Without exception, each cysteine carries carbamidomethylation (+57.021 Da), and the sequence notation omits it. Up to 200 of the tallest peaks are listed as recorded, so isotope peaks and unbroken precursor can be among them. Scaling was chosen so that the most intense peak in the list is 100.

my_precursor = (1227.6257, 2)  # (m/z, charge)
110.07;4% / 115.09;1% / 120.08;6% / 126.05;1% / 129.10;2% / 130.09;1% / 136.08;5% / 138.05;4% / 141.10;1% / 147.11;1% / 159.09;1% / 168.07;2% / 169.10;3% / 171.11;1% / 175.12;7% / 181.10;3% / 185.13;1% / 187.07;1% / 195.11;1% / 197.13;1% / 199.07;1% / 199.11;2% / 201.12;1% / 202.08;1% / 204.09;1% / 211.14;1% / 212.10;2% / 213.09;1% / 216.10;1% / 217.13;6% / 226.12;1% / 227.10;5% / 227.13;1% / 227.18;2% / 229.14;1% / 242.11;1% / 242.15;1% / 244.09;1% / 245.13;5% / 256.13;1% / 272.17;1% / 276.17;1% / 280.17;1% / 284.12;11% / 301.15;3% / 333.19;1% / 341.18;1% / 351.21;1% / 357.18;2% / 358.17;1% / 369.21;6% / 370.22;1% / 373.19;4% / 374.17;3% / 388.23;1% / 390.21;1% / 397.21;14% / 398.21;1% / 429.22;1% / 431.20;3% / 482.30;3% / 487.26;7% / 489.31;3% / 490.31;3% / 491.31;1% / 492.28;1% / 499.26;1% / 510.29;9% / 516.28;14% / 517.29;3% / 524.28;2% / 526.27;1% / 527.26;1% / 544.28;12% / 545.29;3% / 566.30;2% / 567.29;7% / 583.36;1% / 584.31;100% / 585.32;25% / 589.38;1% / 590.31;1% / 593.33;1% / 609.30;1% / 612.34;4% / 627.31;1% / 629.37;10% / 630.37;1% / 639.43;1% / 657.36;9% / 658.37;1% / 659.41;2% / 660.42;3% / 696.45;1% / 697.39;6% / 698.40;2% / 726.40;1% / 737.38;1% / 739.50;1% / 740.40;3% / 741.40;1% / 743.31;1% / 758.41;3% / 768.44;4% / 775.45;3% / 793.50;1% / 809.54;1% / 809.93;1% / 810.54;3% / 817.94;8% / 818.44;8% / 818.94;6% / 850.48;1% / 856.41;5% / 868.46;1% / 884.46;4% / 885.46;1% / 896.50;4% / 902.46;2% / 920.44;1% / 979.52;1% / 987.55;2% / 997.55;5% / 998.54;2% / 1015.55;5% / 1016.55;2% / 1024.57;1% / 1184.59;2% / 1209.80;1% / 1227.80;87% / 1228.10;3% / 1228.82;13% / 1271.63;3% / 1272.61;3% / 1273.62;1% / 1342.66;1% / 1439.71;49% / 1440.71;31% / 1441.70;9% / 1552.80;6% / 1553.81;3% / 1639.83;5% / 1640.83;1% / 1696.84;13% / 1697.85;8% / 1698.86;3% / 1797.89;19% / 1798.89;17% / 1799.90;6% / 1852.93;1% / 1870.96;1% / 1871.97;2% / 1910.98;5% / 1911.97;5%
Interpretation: FPEGLITGSLPASCQQALPPGSAR, probability 99%
Mods: only the fixed ones
Chemical formula: C107H172N30O34S
Monoisotopic mass: 2453.2373 Da
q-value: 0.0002
Organism: Homo sapiens
Residues whose order the peaks leave open: F1-P2, S22-A23
Peak assignments:
y6	584.31
y14	1439.71
y14 isotope	1440.71
y6 isotope	585.32
y18	1797.89
y18 isotope	1798.89
a5	516.28
internal-PEGL	397.21
y17	1696.84
b5	544.28
internal-PEG	284.12
a6	629.37
internal-PEGLI	510.29
y14 2nd isotope	1441.70
b6	657.36
y17 isotope	1697.85
y1	175.12
y5	487.26
y6-NH3	567.29
immonium F	120.08
internal-SLPA	369.21
a2	217.13
y7	697.39
y15	1552.80
y18 2nd isotope	1799.90
b10-H2O	997.55
internal-PE	227.10
y19 isotope	1911.97
b2	245.13
y16	1639.83
y19	1910.98
b10	1015.55
y8	768.44
b9-H2O	884.46
y4-NH3	373.19
y9	896.50
b3	374.17
y12	1271.63
y17 2nd isotope	1698.86
internal-PA	169.10
a5 isotope	517.29
b4	431.20
b7	758.41
y15 isotope	1553.81
b7-H2O	740.40
b5 isotope	545.29
y6-H2O	566.30
b9	902.46
y7 isotope	698.40
b18 isotope	1871.97
y11	1184.59
internal-PE-CO	199.11
b10 isotope	1016.55
internal-LI	227.18
y4	390.21
y12-H2O++	627.31
b6 isotope	658.37
b9-H2O isotope	885.46
y13	1342.66
a6 isotope	630.37
b18	1870.96
y16 isotope	1640.83
b18-H2O	1852.93
internal-GSA	216.10
b7-H2O isotope	741.40
y10	1024.57
internal-PA-CO	141.10
y3	333.19
internal-PEGL isotope	398.21
internal-LP	211.14
internal-SL	201.12
internal-GL	171.11
internal-SLPA isotope	370.22
b5-H2O	526.27
internal-PAS	256.13
internal-PGS	242.11
internal-EG	187.07
internal-PP	195.11
internal-AL	185.13

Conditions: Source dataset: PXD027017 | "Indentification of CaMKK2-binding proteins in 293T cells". This sample is of Homo sapiens origin. Affinity pull-down of Flag-tagged CaMKK2 from 293T cells under cystine starvation to identify CaMKK2-binding proteins. Flag-CaMKK2 immunoprecipitate is compared with an empty vector Flag control. Experimental condition: strain: HEK293T; material: cells; genotype: overexpression of Flag-CaMKK2; treatment: pull-down with bait Flag-CaMKK2; extract: anti-Flag immunoprecipitate. Proteins were digested with trypsin. Spectra were recorded on Q Exactive using HCD fragmentation.